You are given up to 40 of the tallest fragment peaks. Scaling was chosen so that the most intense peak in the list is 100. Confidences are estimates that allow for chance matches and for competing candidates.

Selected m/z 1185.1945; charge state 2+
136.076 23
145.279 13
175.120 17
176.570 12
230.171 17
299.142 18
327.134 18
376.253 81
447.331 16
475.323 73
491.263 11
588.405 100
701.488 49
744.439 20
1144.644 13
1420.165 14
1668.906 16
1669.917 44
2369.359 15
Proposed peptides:
  [TMTpro]-AVLLPLQGETAVEQGGTLLR	90%
PTMs: a TMTpro tag on the N-terminus | Precursor mass error: +4.0 ppm | Matched intensity: 68% | Source protein: Isoform 4 of Microtubule-actin cross-linking factor 1, isoforms 1/2/3/4 (Macf1, Q9QXZ0-4) | Location: 176-195 | Protein's organism: Mus musculus | Residues the ladder does not order: P5-E9, T10-E13, Q14-L19
Peak assignments:
* 175.120 = y1
* 376.253 = b1
* 447.331 = a2
* 475.323 = b2
* 588.405 = b3
* 701.488 = b4
* 744.439 = y7
* 1144.644 = y11
* 1668.906 = y16

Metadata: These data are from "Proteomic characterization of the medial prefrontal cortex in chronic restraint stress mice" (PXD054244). Species of origin: Mus musculus. Conditions of this sample: material: medial prefrontal cortex. Protease: trypsin. Instrument for these spectra: Orbitrap Fusion Lumos.